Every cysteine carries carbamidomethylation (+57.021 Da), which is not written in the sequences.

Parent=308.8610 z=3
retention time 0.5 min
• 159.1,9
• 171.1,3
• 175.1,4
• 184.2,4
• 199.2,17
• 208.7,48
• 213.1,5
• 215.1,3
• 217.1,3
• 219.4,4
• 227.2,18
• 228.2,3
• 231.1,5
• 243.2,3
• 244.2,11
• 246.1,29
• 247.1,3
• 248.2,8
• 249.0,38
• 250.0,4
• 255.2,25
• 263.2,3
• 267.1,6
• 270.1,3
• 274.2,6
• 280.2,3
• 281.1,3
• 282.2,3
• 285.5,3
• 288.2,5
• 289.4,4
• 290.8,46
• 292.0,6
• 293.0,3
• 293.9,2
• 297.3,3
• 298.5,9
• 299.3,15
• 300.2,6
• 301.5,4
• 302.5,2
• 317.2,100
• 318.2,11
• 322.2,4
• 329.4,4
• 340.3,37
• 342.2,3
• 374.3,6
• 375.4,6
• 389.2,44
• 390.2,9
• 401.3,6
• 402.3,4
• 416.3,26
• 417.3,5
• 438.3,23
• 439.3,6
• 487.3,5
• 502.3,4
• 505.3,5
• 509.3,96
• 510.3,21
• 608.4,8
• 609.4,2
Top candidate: RLPAAVAAR
Reliability: 99%
Mods: none
Chemical formula: C40H73N15O10
Precursor mass error: -5.7 ppm
Share of listed intensity explained: 56%
Precursor neutral mass: 923.561 Da
Residues the ladder does not order: R1-L2, P3-A4
Fragment matches: 159.1: y3++; 175.1: y1; 208.7: y4++; 244.2: y5++; 246.1: y2; 255.2: b5++; 270.1: b2; 317.2: y3; 340.3: b7++; 416.3: y4; 417.3: y4 isotope; 438.3: b4; 439.3: b4 isotope; 487.3: y5; 509.3: b5; 510.3: b5 isotope; 608.4: b6; 609.4: b6 isotope

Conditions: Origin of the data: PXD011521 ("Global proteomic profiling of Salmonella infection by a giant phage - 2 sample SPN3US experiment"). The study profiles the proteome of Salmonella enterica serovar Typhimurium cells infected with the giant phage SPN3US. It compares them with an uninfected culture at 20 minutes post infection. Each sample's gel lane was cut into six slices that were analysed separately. The protease here was trypsin. The instrument was LTQ Orbitrap Velos. Fragment m/z values are accurate only to about 0.5.